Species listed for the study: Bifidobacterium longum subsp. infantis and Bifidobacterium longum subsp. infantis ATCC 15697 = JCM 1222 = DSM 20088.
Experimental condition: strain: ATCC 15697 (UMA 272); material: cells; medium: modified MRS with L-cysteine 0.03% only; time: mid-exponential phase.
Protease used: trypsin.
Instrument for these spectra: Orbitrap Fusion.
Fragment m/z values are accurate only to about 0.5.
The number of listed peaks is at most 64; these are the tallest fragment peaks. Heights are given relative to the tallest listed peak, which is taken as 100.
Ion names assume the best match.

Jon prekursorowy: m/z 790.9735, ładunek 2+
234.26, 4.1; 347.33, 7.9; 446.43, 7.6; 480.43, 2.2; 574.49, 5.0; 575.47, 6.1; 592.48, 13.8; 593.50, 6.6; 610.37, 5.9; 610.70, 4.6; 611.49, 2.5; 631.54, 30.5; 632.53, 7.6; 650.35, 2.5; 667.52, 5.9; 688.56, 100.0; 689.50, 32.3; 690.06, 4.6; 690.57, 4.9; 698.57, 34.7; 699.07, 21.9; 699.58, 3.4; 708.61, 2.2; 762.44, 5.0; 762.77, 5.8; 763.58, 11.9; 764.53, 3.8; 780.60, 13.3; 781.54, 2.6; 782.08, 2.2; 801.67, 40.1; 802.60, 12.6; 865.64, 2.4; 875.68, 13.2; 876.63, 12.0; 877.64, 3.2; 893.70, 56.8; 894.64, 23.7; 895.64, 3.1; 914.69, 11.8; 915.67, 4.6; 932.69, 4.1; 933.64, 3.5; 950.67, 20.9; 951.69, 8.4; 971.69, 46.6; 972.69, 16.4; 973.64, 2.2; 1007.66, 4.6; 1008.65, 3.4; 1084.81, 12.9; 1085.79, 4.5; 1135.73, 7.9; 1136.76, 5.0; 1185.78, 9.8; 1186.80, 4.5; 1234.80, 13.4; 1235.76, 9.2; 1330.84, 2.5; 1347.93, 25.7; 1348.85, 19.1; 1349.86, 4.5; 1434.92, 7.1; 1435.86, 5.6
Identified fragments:
m/z 234.26: y2
m/z 347.33: y3
m/z 446.43: y4
m/z 480.43: b5-17
m/z 574.49: y5
m/z 592.48: b6-18
m/z 610.37: b6
m/z 631.54: y6
m/z 632.53: y6 M+1
m/z 667.52: b7
m/z 688.56: y7
m/z 689.50: y7 M+1
m/z 698.57: y14(2+)
m/z 763.58: b8-17
m/z 764.53: b8-17 M+1
m/z 780.60: b8
m/z 781.54: b8 M+1
m/z 782.08: parent-18(2+)
m/z 801.67: y8
m/z 802.60: y8 M+1
m/z 865.64: a9
m/z 875.68: b9-18
m/z 893.70: b9
m/z 894.64: b9 M+1
m/z 914.69: y9
m/z 915.67: y9 M+1
m/z 932.69: b10-18
m/z 950.67: b10
m/z 951.69: b10 M+1
m/z 971.69: y10
m/z 972.69: y10 M+1
m/z 1007.66: b11
m/z 1008.65: b11 M+1
m/z 1084.81: y11
m/z 1085.79: y11 M+1
m/z 1135.73: b12
m/z 1136.76: b12 M+1
m/z 1185.78: y12
m/z 1186.80: y12 M+1
m/z 1234.80: b13
m/z 1235.76: b13 M+1
m/z 1330.84: b14-17
m/z 1347.93: b14
m/z 1348.85: b14 M+1
m/z 1434.92: b15
m/z 1435.86: b15 M+1
Candidate: ANPLTLGILGGQVLSK
ID confidence: high
Elemental formula: C71H125N19O21; Calculated monoisotopic mass: 1579.9297 Da; Backbone bonds with an ion: 13 of 15; Protein: Extracellular solute-binding protein, family 5 (Blon_0053, B7GSK5); Position in protein: 198-213; Order not fixed by the main ion series: A1-N2, P3-L4